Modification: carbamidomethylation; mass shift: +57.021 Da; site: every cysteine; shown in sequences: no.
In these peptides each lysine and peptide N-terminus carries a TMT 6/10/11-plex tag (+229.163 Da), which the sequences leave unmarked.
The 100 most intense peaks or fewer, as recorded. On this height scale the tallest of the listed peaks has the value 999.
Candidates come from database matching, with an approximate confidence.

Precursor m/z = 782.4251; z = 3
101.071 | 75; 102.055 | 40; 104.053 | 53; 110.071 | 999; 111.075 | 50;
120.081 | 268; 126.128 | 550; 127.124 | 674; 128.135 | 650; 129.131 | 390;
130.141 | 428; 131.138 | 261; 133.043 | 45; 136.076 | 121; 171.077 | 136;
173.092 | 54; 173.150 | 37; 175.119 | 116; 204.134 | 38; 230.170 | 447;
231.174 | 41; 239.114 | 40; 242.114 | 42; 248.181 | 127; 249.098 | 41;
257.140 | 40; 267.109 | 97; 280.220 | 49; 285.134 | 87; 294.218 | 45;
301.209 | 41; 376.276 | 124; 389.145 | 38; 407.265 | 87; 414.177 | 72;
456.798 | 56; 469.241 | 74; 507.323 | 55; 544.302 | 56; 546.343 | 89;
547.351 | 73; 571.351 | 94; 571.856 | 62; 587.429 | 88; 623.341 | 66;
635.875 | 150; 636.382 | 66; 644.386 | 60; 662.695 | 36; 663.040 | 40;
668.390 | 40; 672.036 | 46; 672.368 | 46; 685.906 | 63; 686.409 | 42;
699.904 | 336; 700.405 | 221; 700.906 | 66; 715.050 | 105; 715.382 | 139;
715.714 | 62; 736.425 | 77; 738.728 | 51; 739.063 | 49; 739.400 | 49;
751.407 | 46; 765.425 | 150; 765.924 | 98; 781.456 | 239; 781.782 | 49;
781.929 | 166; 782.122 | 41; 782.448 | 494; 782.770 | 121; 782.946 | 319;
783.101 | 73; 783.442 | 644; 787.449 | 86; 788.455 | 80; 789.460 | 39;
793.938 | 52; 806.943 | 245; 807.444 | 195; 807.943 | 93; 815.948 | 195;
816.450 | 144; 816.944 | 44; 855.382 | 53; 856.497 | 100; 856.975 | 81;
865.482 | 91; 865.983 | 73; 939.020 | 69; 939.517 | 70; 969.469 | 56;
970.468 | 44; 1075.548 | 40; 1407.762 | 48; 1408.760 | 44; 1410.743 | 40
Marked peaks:
mz,ion
469.241,y4
587.429,b1
294.218,b1++
407.265,b3++
456.798,b4++
507.323,b5++
571.351,b6++
635.875,b7++
699.904,b8++
765.425,b9++
815.948,b10++
865.482,b11++
939.020,b12++
806.943,b10-H2O++
856.975,b11-NH3++
239.114,int. HE-CO
249.098,int. HE-H2O
257.140,int. FH-CO
267.109,int. HE
285.134,int. FH
414.177,int. FHE
101.071,Q immonium
102.055,E immonium
104.053,M immonium
110.071,H immonium
120.081,F immonium
230.170,cleaved tag
126.128,reporter
127.124,reporter
128.135,reporter
129.131,reporter
130.141,reporter
131.138,reporter
111.075,H immonium isotope
231.174,cleaved tag isotope
571.856,b6++ isotope
636.382,b7++ isotope
700.405,b8++ isotope
700.906,b8++ 2nd isotope
765.924,b9++ isotope
807.444,b10-H2O++ isotope
807.943,b10-H2O++ 2nd isotope
816.450,b10++ isotope
816.944,b10++ 2nd isotope
865.983,b11++ isotope
939.517,b12++ isotope
Rank 1: KPEVTQEQMTVFHEAL (secure)
Modified residues: only the fixed ones | Chemical formula: C99[13C]8H171N23[15N]2O31S | Precursor mass error: +1.4 ppm | Explained intensity: 62% | Backbone bonds with an ion: 11 of 15 | Precursor neutral mass: 2344.253 Da | Order not fixed by the main ion series: P2-E3, H13-L16

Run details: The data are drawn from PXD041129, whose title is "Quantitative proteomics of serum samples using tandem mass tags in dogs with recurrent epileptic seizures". The sample is from Canis lupus. Experimental condition: material: serum. Proteolysis: trypsin. Data acquired on Q Exactive.